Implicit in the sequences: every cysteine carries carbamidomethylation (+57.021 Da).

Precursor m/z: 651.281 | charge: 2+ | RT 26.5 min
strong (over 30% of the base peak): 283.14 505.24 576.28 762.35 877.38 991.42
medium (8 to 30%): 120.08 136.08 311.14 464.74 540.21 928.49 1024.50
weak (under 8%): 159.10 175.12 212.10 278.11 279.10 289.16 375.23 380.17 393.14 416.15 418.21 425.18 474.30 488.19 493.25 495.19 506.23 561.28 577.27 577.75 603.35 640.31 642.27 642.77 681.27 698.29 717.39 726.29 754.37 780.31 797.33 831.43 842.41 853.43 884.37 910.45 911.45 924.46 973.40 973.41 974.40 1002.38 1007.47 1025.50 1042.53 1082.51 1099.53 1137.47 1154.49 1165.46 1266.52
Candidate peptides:
- FYNDWASENR - 99%
Mods: none
Chemical formula: C58H76N16O19
Monoisotopic mass: 1300.5473 Da
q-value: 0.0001
Source protein: Early nodulin-like protein (CEY00_Acc02465, A0A2R6RZ25)
Observed mass: 1300.547 Da
Residues the ladder does not order: none
Peak labels: F immonium = 120.08, Y immonium = 136.08, y1 = 175.12, internal YN = 278.11, a2 = 283.14, y2 = 289.16, b2 = 311.14, internal YND = 393.14, internal NDW = 416.15, y3 = 418.21, b3 = 425.18, y4 = 505.24, b4 = 540.21, y5 = 576.28, y9²⁺ = 577.75, p-H2O²⁺ = 642.27, p-NH3²⁺ = 642.77, a5 = 698.29, b5 = 726.29, y6 = 762.35, b6-NH3 = 780.31, b6 = 797.33, y7 = 877.38, y8-H2O = 973.41, y8-NH3 = 974.40, y8 = 991.42, y9-NH3 = 1137.47, y9 = 1154.49

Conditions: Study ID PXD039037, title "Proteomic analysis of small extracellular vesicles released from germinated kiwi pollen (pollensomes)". Source organism: Actinidia chinensis. Extracellular vesicles (pollensomes) were isolated from the medium of kiwi pollen germinated in vitro and profiled by proteomics. The aim was to characterise the vesicle proteome and its markers such as ALIX homolog. EVs pelleted by ultracentrifugation (100000 g) from germination medium, lysed in RIPA, S-trap trypsin digestion, RP-HPLC (C18 microflow) on TripleTOF 6600+, data-dependent acquisition (Top 30). The protease here was trypsin. Measurements were performed with TripleTOF 6600 as the instrument.